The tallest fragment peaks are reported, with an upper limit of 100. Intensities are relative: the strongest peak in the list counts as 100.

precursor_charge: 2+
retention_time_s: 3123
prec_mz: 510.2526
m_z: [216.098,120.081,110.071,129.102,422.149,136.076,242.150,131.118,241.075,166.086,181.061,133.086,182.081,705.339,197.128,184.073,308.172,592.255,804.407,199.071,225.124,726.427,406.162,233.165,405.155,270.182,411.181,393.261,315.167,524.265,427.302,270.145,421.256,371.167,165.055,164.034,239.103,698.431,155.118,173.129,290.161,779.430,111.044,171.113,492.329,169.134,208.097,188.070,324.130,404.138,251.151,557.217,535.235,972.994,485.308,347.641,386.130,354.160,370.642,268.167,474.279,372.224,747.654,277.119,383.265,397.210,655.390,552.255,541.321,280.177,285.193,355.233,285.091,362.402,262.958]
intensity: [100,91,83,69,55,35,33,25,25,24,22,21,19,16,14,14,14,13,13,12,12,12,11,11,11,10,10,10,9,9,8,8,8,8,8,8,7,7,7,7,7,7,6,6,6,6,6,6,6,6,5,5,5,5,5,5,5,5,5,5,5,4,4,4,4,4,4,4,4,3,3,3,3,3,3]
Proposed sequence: SQVLGLHCY
Match confidence: 99%
Chemical formula: C45H70N12O13S; Explained intensity: 40%; Bonds covered: 7 of 8; Protein: E3 ubiquitin/ISG15 ligase TRIM25 (TRIM25, Q14258); Location: 499-507; Species: Homo sapiens; Neutral mass: 1018.491 Da
Assigned peaks:
- y1, 182.08
- y2, 285.09
- y3, 422.15
- y4, 535.24
- y5, 592.26
- y6, 705.34
- y7, 804.41
- b2, 216.10
- b3, 315.17
- y3-H2O, 404.14
- b2-NH3, 199.07
- internal VLG, 270.18
- internal GLH, 308.17
- internal LHC, 354.16
- internal VLGL, 383.27
- internal GLHC, 411.18
- internal LGLH, 421.26
- imm. H, 110.07
- imm. Y, 136.08

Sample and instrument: The biological material was derived from Homo sapiens. Sample details: material: lung tumor tissue; clinical group: non-small cell lung carcinoma; extract: MHC class I immunoprecipitation (W6/32), eluted peptides. The experiment did not involve protease digestion of the sample. These spectra were measured on orbitrap.